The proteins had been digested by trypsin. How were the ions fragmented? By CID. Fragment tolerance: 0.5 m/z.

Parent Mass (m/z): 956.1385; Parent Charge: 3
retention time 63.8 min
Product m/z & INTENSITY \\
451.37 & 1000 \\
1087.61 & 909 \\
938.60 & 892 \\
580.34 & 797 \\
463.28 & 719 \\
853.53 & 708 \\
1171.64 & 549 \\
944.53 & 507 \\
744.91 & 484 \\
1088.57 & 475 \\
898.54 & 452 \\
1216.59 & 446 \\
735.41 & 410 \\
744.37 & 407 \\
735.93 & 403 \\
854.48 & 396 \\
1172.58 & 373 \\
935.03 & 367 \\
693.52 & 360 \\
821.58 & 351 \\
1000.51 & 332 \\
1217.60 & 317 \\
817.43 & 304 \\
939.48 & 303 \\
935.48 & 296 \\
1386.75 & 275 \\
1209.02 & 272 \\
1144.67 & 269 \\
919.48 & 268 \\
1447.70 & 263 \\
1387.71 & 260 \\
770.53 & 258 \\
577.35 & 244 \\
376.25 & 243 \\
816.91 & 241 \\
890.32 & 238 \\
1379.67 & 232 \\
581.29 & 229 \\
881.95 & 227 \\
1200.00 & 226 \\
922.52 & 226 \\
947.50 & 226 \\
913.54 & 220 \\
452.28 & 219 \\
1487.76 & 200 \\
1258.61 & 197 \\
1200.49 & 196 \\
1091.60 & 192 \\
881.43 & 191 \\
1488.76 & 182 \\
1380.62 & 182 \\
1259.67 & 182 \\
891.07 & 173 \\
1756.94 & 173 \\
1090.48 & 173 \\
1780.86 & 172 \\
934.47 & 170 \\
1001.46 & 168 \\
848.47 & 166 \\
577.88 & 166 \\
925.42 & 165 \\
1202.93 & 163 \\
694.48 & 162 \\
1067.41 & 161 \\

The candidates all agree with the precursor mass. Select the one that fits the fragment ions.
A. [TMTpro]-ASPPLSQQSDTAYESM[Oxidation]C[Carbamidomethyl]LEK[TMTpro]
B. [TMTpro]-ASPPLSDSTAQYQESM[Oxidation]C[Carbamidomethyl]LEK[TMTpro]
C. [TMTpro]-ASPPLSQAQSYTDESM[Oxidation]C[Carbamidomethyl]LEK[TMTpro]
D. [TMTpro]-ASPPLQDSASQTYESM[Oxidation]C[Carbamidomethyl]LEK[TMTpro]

It's D: [TMTpro]-ASPPLQDSASQTYESM[Oxidation]C[Carbamidomethyl]LEK[TMTpro]. Matches (b and y ions) = 14 for A, 12 for B, 11 for C and 18 for D.

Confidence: secure, 99%
Assigned peaks:
451.37 → y1
580.34 → y2
693.52 → y3
853.53 → y4
1000.51 → y5
1216.59 → y7
1379.67 → y8
848.47 → y11++
1202.93 → y18++
376.25 → b1
463.28 → b2
770.53 → b5
898.54 → b6
1171.64 → b9
1258.61 → b10
1386.75 → b11
1487.76 → b12
744.37 → b12++
890.32 → b14++
1209.02 → b19++
735.41 → b12-H2O++
816.91 → b13-H2O++
881.43 → b14-H2O++ or b6-NH3
925.42 → b15-H2O++ or b15-NH3++
1087.61 → y6 or b17++
452.28 → y1 isotope
581.29 → y2 isotope
694.48 → y3 isotope
854.48 → y4 isotope
1001.46 → y5 isotope
1172.58 → b9 isotope
1217.60 → y7 isotope
1259.67 → b10 isotope
1380.62 → y8 isotope
1387.71 → b11 isotope
1488.76 → b12 isotope